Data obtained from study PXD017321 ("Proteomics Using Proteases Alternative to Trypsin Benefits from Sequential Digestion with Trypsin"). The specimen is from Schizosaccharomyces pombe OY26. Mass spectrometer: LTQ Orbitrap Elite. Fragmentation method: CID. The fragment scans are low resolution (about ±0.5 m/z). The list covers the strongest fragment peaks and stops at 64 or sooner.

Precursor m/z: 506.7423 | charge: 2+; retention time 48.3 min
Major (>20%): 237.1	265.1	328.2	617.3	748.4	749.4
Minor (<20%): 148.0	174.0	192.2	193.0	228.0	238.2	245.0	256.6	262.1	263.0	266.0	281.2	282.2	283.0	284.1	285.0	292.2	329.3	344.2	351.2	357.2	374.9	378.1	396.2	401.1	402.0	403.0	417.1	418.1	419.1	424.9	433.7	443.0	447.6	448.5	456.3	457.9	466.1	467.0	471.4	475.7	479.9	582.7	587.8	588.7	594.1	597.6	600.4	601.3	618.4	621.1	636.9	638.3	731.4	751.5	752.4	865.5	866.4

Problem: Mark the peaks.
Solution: 148.0 [y1], 262.1 [y2], 617.3 [y5], 748.4 [y6], 265.1 [b2], 396.2 [b3], 638.3 [b5], 751.5 [b6], 865.5 [b7], 357.2 [y3-H2O], 600.4 [y5-NH3], 731.4 [y6-NH3], 237.1 [a2], 618.4 [y5 13C], 749.4 [y6 13C], 752.4 [b6 13C], 866.4 [b7 13C]

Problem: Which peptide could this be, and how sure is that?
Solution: TYMNKINE (99%)